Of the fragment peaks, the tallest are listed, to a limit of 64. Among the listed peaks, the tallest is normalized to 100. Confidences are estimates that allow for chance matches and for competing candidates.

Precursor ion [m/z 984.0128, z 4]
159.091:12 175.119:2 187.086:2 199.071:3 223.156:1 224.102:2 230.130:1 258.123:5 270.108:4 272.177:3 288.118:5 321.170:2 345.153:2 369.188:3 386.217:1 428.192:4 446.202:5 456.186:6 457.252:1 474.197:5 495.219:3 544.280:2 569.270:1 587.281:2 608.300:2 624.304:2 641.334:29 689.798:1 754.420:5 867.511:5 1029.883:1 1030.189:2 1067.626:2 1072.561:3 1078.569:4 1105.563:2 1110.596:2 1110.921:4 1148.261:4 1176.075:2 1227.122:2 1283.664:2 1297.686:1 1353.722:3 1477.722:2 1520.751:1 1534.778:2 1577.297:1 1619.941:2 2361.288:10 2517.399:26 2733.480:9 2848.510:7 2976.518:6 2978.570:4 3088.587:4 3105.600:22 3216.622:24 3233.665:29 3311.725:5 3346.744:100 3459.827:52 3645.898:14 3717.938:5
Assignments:
y1 +R 175.119
y3 +PN 386.217
y4 +A 457.252
y5 +S 544.280
y6 +P 641.334
y6++ 321.170
y7 +L 754.420
y8 +L 867.511
y10 +SL 1067.626
y15 1619.941
y22 2361.288
y23 +R 2517.399
y25 +TD 2733.480
y26 +D 2848.510
y28 +QE 3105.600
y29 +Q 3233.665
y29+++ 1078.569
y30 +L 3346.744
y31 +I 3459.827
y32 +W 3645.898
b3 +ESA 288.118
b4 +W 474.197
b5 +I 587.281
y3-NH3 369.188
y6-NH3 624.304
y28-NH3 3088.587
y29-NH3 3216.622
b2-H2O 199.071
b3-H2O 270.108
b4-H2O 456.186
b5-H2O 569.270
a4 446.202
AW-CO internal 230.130
AW internal 258.123
SAW internal 345.153
imm(W) 159.091
Candidates:
1. ESAWILQQEDTDRPSISSNRPWGLVSLLLPSAPNR 0.99
PTMs: none; Error: +1.0 ppm; Explained intensity: 85%; Cleavages seen: 18 of 34; Precursor neutral mass: 3932.022 Da; Residues whose order the peaks leave open: E1-A3, Q8-E9, T11-D12, P14-R20, P21-V25, S26-L27, P33-N34

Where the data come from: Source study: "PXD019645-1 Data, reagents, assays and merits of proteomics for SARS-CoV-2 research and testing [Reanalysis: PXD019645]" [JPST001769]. The digesting enzyme was trypsin. Data acquired on Orbitrap Fusion Lumos.